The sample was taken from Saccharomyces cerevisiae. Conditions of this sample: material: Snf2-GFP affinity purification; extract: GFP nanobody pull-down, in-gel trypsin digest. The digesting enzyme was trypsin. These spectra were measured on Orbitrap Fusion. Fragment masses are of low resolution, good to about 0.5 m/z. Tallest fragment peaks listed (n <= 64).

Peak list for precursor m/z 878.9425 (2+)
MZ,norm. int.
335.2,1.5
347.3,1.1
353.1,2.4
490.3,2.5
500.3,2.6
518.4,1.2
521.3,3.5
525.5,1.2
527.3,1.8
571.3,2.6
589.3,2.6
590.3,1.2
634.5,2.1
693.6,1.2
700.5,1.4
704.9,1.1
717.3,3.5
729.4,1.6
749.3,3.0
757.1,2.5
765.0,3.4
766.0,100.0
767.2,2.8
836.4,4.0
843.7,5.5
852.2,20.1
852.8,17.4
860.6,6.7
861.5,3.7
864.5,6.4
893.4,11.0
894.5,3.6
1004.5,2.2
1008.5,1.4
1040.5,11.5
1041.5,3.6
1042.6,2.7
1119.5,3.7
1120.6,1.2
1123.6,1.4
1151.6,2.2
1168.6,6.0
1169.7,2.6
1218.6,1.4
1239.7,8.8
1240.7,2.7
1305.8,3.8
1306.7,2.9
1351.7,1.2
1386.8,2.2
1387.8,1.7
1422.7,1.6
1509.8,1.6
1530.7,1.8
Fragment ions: [(347.3, "y3"), (589.3, "y5"), (1004.5, "y8"), (1119.5, "y9"), (1305.8, "y10"), (766.0, "y12^2"), (1040.5, "b8"), (1168.6, "b9"), (571.3, "y5-H2O"), (757.1, "y12-H2O^2"), (1151.6, "b9-NH3"), (590.3, "y5 M+1"), (1041.5, "b8 M+1"), (1120.6, "y9 M+1"), (1169.7, "b9 M+1"), (1306.7, "y10 M+1")]
Matches:
#1 LLPQWDD(cam)DQIESLK 0.35
#2 LLPQWDDD(cam)QIESLK 0.35
#3 something else 0.30
Observed mass: 1755.870 Da